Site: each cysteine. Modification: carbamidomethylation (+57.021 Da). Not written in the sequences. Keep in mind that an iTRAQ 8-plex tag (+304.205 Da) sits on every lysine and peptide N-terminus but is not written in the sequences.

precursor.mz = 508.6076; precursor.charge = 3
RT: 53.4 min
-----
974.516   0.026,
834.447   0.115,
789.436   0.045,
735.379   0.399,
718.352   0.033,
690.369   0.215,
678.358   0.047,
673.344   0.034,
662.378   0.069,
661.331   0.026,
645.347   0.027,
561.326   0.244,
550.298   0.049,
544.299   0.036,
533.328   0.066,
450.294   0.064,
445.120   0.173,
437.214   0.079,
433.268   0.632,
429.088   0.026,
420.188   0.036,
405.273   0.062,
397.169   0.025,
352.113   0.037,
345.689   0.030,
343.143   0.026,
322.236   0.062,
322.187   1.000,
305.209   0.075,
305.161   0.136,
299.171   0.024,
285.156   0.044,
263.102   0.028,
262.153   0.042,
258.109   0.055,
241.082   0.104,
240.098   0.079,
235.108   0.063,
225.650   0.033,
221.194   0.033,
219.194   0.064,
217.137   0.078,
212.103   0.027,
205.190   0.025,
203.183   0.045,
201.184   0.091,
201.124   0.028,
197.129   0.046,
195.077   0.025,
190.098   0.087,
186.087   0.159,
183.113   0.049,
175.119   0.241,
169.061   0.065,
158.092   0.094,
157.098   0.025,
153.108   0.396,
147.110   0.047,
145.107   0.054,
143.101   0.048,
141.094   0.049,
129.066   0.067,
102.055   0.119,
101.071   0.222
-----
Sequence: QQEVGQLDFR
Certainty: high, 99%
Mods: only the fixed ones
Chemical formula: C59[13C]7H106N19[15N]O21
Calculated monoisotopic mass: 1522.8047 Da
Bonds covered: 9 of 9
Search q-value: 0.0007
Protein match: Myosin light chain kinase, smooth muscle (Mylk, D3ZFU9)
Location: 885-894
Measured neutral mass: 1522.801 Da
Assigned peaks:
y1	175.119
y2	322.187
y3	437.214
y4	550.298
y5	678.358
y6	735.379
y7	834.447
b1	433.268
b2	561.326
b3	690.369
b4	789.436
b6	974.516
y1-NH3	158.092
y2-NH3	305.161
y3-NH3	420.188
y5-NH3	661.331
y6-NH3	718.352
b2-NH3	544.299
b3-NH3	673.344
a1	405.273
a3	662.378
internal-VG	157.098
internal-GQ	186.087
internal-DF-CO	235.108
internal-QE-H2O	240.098
internal-QE	258.109
internal-DF	263.102
internal-VGQ	285.156
internal-GQL	299.171
Q immonium	101.071
E immonium	102.055
cleaved tag	305.209

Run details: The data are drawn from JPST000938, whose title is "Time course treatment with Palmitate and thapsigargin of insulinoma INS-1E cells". Sample species: Rattus rattus. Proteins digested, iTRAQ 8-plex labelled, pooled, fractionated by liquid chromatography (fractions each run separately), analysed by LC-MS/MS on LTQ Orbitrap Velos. Conditions of this sample: material: INS-1E insulinoma cells; strain: INS-1E. Protein digestion was performed with trypsin. Run on LTQ Orbitrap Velos, fragmented with HCD.